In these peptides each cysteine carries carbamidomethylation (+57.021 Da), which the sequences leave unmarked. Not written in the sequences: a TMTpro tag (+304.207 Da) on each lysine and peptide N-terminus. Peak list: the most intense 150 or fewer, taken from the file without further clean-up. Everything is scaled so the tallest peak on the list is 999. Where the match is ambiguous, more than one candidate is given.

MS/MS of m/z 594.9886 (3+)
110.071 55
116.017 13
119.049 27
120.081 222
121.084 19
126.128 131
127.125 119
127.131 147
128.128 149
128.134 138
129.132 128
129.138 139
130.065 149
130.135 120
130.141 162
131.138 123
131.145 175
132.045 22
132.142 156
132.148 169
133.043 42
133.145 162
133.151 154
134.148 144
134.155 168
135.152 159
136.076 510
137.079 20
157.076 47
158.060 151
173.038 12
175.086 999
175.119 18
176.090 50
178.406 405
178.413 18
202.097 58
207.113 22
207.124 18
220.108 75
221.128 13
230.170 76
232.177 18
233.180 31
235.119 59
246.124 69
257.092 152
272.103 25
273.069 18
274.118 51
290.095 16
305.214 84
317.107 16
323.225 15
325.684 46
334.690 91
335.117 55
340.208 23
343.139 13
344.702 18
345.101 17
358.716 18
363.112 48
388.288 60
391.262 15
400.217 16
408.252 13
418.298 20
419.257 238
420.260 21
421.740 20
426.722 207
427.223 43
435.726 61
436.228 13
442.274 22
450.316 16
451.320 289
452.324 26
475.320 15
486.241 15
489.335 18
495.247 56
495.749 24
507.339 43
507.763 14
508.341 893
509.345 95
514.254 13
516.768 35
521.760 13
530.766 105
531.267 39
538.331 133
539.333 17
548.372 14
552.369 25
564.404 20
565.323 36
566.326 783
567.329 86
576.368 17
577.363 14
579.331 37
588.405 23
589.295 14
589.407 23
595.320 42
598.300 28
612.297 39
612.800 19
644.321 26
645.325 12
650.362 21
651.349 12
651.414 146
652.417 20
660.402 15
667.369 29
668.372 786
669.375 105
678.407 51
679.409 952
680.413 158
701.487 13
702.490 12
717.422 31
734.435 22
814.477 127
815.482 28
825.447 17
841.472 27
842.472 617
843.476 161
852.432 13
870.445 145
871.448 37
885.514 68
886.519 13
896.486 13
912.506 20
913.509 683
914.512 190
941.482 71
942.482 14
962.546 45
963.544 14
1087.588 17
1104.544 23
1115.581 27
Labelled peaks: 120.081: imm. F; 121.084: imm. F isotope; 126.128: tag reporter; 127.125: tag reporter; 127.131: tag reporter; 128.128: tag reporter; 128.134: tag reporter; 129.132: tag reporter; 129.138: tag reporter; 130.135: tag reporter; 130.141: tag reporter; 131.138: tag reporter; 131.145: tag reporter; 132.142: tag reporter; 132.148: tag reporter; 133.043: imm. C(cam); 133.145: tag reporter; 133.151: tag reporter; 134.148: tag reporter; 134.155: tag reporter; 135.152: tag reporter; 136.076: imm. Y; 137.079: imm. Y isotope; 246.124: internal-AW[Oxidation]-CO; 274.118: internal-AW[Oxidation]; 305.214: intact tag; 334.690: y3++; 335.117: internal-W[Oxidation]C-CO; 363.112: internal-W[Oxidation]C; 391.262: a1; 419.257: b1; 420.260: b1 isotope; 435.726: y4++; 436.228: y4++ isotope; 451.320: y1; 452.324: y1 isotope; 508.341: y2; 509.345: y2 isotope; 538.331: a2; 539.333: a2 isotope; 566.326: b2; 567.329: b2 isotope; 650.362: y3-H2O; 651.349: y3-NH3; 651.414: a3; 652.417: a3 isotope; 668.372: y3; 669.375: y3 isotope; 679.409: b3; 680.413: b3 isotope; 814.477: a4; 815.482: a4 isotope; 825.447: b4-NH3; 842.472: b4; 843.476: b4 isotope; 852.432: y4-H2O; 870.445: y4; 871.448: y4 isotope; 885.514: a5; 886.519: a5 isotope; 896.486: b5-NH3; 913.509: b5; 914.512: b5 isotope; 941.482: y5; 942.482: y5 isotope; 1087.588: a6; 1104.544: y6; 1115.581: b6
Best candidate: NFLYAW[Oxidation]CGK
Confidence: 90%
Also possible: none in contention
Molecular formula: C71[13C]14H125N15[15N]4O20S; Calculated mass: 1781.9420 Da; Mass error: +1.1 ppm; Intensity explained: 72%; Cleavages seen: 8 of 8; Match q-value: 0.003; Protein match: ATP-dependent RNA helicase A (DHX9, Q08211); Species: Homo sapiens; Order not shown by the fragments: none

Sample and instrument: Sample source (organism): Homo sapiens. The protein sample was treated with trypsin for digestion. Mass spectrometer: Orbitrap Fusion Lumos. Fragmentation method: HCD.